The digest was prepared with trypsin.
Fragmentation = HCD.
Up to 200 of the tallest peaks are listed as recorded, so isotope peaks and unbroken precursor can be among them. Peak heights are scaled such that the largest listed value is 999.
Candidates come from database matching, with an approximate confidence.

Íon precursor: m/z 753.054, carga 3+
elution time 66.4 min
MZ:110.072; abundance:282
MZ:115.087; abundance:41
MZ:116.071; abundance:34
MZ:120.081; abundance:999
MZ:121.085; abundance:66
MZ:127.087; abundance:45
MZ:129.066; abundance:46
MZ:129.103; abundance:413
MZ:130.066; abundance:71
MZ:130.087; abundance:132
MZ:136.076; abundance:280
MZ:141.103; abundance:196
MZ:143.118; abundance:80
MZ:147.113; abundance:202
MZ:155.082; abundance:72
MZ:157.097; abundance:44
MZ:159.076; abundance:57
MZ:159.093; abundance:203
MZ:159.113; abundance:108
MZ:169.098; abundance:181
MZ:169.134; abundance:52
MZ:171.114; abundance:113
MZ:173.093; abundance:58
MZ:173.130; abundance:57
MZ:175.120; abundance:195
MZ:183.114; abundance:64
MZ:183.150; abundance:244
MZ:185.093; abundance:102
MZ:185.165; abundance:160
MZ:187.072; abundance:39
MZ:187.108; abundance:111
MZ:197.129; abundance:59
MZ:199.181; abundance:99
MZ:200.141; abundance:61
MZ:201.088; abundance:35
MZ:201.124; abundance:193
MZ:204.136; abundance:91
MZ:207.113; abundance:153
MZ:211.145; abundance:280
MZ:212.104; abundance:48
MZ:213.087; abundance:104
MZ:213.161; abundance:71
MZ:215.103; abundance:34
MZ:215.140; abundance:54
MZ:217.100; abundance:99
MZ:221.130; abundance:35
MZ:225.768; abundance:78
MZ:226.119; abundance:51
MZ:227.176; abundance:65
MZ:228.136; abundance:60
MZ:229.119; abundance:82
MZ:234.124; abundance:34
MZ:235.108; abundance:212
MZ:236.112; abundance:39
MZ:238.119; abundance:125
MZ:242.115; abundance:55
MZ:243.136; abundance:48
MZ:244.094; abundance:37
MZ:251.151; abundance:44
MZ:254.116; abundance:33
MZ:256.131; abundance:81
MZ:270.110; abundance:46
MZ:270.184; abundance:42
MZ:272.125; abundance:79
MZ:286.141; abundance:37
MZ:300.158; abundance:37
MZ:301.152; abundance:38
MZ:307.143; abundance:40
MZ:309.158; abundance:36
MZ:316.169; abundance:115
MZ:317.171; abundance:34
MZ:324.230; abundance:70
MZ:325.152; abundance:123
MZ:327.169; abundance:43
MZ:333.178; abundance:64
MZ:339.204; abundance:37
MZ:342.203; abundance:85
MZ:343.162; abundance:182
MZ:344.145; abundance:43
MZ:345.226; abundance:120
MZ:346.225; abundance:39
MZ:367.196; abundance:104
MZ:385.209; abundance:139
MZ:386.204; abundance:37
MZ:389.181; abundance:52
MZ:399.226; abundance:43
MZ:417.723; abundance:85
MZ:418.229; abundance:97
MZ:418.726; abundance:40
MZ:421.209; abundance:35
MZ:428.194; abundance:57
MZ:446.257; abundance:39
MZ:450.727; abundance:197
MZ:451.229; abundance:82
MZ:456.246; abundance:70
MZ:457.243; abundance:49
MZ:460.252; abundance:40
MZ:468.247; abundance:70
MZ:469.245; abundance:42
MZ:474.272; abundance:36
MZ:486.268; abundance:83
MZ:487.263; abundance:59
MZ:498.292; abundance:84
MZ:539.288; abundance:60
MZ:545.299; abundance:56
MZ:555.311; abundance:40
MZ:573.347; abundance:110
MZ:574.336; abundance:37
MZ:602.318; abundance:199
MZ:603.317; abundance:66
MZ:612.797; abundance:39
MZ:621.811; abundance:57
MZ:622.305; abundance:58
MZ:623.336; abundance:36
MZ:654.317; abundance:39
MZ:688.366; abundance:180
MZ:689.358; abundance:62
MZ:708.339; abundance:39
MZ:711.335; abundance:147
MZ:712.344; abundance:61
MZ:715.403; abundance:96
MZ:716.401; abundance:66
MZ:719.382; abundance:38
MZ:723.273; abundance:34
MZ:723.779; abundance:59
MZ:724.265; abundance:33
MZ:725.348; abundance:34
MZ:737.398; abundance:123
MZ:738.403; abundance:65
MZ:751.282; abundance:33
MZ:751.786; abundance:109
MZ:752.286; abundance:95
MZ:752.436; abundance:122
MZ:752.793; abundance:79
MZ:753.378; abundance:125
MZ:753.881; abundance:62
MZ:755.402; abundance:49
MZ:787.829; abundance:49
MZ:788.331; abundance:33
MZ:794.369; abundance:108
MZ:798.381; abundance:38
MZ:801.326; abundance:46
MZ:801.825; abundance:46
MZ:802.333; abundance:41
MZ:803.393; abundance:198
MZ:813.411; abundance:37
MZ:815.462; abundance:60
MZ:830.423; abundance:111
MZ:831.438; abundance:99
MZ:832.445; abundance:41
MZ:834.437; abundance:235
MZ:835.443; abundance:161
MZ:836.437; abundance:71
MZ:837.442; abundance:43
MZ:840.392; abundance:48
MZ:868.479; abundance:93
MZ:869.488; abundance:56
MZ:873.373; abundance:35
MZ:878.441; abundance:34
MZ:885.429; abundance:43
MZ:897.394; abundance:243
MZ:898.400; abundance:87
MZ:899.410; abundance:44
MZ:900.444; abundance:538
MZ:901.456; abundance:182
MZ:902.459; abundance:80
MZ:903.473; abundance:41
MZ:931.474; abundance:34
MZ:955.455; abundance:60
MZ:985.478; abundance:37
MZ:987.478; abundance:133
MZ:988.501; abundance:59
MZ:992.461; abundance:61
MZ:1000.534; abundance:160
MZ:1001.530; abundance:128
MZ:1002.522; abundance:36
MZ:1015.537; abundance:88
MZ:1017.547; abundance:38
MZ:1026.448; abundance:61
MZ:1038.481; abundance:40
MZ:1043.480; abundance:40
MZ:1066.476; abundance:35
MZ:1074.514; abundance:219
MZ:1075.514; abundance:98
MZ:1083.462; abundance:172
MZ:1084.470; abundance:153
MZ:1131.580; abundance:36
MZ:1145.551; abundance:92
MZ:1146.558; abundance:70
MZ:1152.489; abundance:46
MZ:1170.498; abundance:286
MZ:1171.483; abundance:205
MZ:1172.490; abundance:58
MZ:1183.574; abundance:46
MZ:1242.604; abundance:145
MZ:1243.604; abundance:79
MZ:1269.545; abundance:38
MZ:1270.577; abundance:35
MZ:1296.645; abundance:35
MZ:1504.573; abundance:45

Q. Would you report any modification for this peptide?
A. The answer is no.

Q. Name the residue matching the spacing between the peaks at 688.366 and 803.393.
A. Difference 115.027, in line with aspartate (D) (residue mass 115.027).

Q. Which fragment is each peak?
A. 120.081 immonium F, 121.085 immonium F 13C, 143.118 a2, 171.114 b2, 175.120 y1, 238.119 internal-PAS-H2O, 256.131 internal-PAS, 270.184 b3, 272.125 internal-GVD, 286.141 internal-DAV, 300.158 internal-LDA, 316.169 internal-FPA, 317.171 internal-FPA 13C, 342.203 internal-DII, 343.162 internal-PASS, 344.145 internal-DDL, 345.226 y3, 367.196 b4-H2O, 385.209 b4, 399.226 internal-LDAV, 450.727 y8(2+), 451.229 y8(2+) 13C, 460.252 y4, 498.292 b5, 612.797 y12-H2O(2+), 621.811 y12(2+), 688.366 y6, 803.393 y7, 868.479 b9, 869.488 b9 13C, 900.444 y8, 985.478 y19-H2O(2+), 987.478 y9, 1074.514 y10, 1075.514 y10 13C, 1145.551 y11, 1146.558 y11 13C, 1242.604 y12, 1243.604 y12 13C

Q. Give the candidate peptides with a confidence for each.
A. LGVDIIEAGFPASSPDDLDAVR (confidence 90%)
Another precursor seems to contribute: FSVSGEGEGDATYGK/2 at m/z 752.34, with 147.113 y1, 204.136 y2, 235.108 b2, 421.209 b4, 468.247 y4, 539.288 y5, 654.317 y6, 711.335 y7, 897.394 y9, 1026.448 y10, 1083.462 y11, 1170.498 y12